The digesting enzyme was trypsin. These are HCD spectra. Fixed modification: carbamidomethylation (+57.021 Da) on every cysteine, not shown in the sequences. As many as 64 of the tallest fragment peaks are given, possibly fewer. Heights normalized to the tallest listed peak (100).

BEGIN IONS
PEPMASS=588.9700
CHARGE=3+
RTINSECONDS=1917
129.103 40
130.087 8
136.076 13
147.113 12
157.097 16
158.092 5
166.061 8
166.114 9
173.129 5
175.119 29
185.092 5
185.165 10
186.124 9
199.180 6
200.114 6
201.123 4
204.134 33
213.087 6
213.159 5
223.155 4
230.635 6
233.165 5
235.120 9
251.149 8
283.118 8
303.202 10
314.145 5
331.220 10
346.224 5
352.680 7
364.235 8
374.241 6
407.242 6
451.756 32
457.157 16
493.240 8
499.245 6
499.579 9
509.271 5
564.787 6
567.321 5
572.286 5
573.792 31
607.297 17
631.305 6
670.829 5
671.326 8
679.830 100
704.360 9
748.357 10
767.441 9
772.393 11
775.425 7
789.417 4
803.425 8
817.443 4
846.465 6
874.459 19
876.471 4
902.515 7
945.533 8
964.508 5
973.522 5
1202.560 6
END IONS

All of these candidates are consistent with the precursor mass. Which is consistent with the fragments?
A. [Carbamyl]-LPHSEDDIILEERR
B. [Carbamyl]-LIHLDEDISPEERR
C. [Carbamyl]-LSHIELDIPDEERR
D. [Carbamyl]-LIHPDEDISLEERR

Answer: D

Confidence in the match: 0.99
Fragment matches:
| m/z | ion |
|---|---|
| 129.103 | a1 |
| 157.097 | b1 |
| 158.092 | y1-NH3 |
| 166.114 | y2 2+ |
| 173.129 | int. IS-CO |
| 175.119 | y1 |
| 185.092 | int. PD-CO |
| 201.123 | int. IS |
| 213.087 | int. PD |
| 223.155 | int. IH-CO |
| 230.635 | y3 2+ |
| 235.120 | int. HP |
| 251.149 | int. IH |
| 331.220 | y2 |
| 407.242 | b3 |
| 451.756 | y7 2+ |
| 457.157 | int. PDED |
| 499.245 | y12 3+ |
| 499.579 | y12 3+ iso1 |
| 509.271 | y8 2+ |
| 564.787 | y9-H2O 2+ |
| 573.792 | y9 2+ |
| 631.305 | y10 2+ |
| 670.829 | y11-H2O 2+ |
| 679.830 | y11 2+ |
| 748.357 | b6 |
| 772.393 | y6-NH3 |
| 789.417 | y6 |